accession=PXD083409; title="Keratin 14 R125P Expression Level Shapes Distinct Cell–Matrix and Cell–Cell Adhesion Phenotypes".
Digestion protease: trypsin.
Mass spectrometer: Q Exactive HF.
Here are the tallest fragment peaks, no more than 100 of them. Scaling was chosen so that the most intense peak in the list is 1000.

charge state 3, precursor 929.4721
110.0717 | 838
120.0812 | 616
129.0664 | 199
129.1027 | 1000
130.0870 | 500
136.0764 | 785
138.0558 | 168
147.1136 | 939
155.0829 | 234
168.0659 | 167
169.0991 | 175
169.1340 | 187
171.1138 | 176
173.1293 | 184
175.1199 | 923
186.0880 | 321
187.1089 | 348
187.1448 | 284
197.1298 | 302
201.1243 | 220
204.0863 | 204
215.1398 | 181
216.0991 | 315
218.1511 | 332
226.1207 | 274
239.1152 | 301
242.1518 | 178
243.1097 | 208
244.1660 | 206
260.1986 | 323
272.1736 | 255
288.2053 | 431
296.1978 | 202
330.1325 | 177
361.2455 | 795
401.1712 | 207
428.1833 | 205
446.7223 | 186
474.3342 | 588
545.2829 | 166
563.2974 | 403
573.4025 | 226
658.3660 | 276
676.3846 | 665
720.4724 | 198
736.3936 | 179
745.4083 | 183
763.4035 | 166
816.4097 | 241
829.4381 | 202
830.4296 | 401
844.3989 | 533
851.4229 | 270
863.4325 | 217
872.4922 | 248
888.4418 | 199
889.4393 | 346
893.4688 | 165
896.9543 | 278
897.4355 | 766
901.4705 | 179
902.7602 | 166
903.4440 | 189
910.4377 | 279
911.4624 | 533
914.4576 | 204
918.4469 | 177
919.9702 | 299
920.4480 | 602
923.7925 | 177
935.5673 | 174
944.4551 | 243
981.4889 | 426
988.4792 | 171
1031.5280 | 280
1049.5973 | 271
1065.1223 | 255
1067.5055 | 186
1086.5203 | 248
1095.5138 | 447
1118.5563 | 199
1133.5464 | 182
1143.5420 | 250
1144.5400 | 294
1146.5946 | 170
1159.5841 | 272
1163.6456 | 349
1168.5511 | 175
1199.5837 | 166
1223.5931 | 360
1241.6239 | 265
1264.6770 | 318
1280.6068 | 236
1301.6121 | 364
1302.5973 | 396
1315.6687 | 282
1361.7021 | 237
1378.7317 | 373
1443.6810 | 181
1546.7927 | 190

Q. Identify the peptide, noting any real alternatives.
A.
1. HTGPGLLSM[+15.9949]ANQGQNTNNSQFVITLK - 99%

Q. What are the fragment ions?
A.
ion	m/z
Imm-H	110.07
Imm-F	120.08
y1-H2O	129.10
y1-NH3	130.09
y1	147.11
b2	239.12
y2	260.20
y3	361.25
b9-H2O++	446.72
y4	474.33
b6-H2O	545.28
b6	563.30
y5	573.40
b7-H2O	658.37
b7	676.38
y6	720.47
b8-H2O	745.41
b8	763.40
y16++	903.44
b9	910.44
parent-NH3+++	923.79
y8	935.57
b10	981.49
b11-CH4SO	1031.53
y9	1049.60
b11	1095.51
y10-NH3	1146.59
b12-CH4SO	1159.58
y10	1163.65
b12	1223.59
y11	1264.68
b13	1280.61
y12-NH3	1361.70
y12	1378.73
y14-NH3	1546.79

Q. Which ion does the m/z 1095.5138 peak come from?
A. The identity of the m/z 1095.5138 peak is b11: the first 11 residues (HTGPGLLSMAN), charge 1+.

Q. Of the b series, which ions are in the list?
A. b2, b6, b7, b8, b9, b10, b11, b12 and b13.

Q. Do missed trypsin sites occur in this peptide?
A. There are none.

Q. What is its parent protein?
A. E3 SUMO-protein ligase RanBP2 (RANBP2, P49792), residues 3152 to 3177.